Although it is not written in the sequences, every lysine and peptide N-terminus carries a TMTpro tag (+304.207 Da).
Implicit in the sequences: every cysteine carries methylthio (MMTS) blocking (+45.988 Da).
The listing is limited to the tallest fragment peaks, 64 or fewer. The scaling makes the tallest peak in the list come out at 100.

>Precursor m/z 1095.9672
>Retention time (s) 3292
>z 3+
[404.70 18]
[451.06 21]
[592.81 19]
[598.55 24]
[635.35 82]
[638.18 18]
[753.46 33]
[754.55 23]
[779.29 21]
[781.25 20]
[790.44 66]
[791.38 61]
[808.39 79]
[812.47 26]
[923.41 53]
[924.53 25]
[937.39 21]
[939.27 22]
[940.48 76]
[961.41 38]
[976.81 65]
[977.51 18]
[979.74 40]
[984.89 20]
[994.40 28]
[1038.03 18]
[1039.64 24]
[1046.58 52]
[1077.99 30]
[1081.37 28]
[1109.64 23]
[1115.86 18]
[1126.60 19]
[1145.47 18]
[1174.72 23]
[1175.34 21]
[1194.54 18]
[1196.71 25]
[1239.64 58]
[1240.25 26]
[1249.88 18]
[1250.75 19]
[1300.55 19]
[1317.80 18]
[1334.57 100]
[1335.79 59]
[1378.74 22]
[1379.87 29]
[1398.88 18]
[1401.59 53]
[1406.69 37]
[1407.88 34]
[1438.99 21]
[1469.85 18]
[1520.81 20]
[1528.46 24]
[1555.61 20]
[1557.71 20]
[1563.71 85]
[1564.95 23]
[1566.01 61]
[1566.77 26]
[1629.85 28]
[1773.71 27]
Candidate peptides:
1. KLETNPDIKPSNVEPMEK [fairly confident, 90%]
Chemical formula: C121[13C]28H249N27[15N]8O43S; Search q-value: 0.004; From protein: Guanine nucleotide-binding protein-like 3 (GNL3, Q9BVP2); Taxon: Homo sapiens; Residues whose order the peaks leave open: K1-E3, T4-N5, P6-D7, I8-K9, P10-V13, P15-E17
Peak identities: 451.06 (y1); 808.39 (y4); 404.70 (y4(2+)); 937.39 (y5); 1334.57 (y9); 940.48 (y11(2+)); 1046.58 (y13(2+)); 979.74 (b3); 1194.54 (b5); 1406.69 (b7); 976.81 (b9(2+)); 1175.34 (b13(2+)); 1239.64 (b14(2+)); 1378.74 (a7); 1407.88 (b7 isotope)

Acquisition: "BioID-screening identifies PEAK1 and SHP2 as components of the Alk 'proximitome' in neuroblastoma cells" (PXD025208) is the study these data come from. Biological source: Homo sapiens. Experimental condition: strain: neuroblastoma cell line expressing inducible ALK-BirA*; material: cells; extract: streptavidin pull-down of biotinylated proteins. Proteins were cut into peptides with trypsin. These are CID spectra acquired on Orbitrap Fusion Lumos. Low-resolution MS/MS; allow 0.5 m/z on fragment masses.